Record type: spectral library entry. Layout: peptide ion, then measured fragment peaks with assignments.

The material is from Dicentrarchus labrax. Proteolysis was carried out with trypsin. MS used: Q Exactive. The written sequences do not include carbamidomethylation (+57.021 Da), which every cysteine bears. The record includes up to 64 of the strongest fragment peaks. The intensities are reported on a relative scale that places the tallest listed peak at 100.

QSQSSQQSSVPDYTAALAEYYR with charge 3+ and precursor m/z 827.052
171.077 [7],
175.119 [23] = y1,
185.092 [12] = int(PD-CO),
186.087 [7],
207.112 [8],
213.087 [52] = int(PD),
216.098 [16] = b2,
227.066 [9],
235.119 [7],
257.123 [8] = int(QQ),
301.114 [10],
327.130 [14] = b3-NH3,
344.156 [9] = b3,
348.155 [11],
376.150 [24] = int(PDY),
384.188 [8],
385.172 [8],
394.136 [11],
396.152 [8],
412.146 [33],
413.177 [9] = b4-H2O,
414.162 [9] = b4-NH3,
422.184 [8],
431.190 [14] = b4,
459.187 [26],
477.200 [14] = int(PDYT),
483.186 [11],
500.208 [14] = b5-H2O,
501.245 [24] = y3,
518.222 [11] = b5,
545.217 [8],
594.250 [14],
611.240 [8],
612.265 [9],
619.270 [10] = int(PDYTAA),
628.268 [20] = b6-H2O,
630.287 [39] = y4,
646.278 [12] = b6,
701.326 [63] = y5,
717.342 [7],
757.312 [11] = b7-NH3,
787.096 [9],
814.408 [44] = y6,
885.445 [54] = y7,
912.377 [12],
928.425 [9],
930.388 [17] = b9-H2O,
948.400 [7] = b9,
956.485 [36] = y8,
996.542 [9],
1012.437 [10],
1029.456 [15] = b10-H2O,
1043.540 [13],
1047.473 [14] = b10,
1057.531 [36] = y9,
1113.499 [8],
1144.588 [33],
1146.479 [7],
1220.587 [22] = y10,
1335.618 [15] = y11,
1336.624 [18] = y11 isotope,
1432.673 [100] = y12,
2093.600 [7],
2503.775 [8]
Est. probability: 99%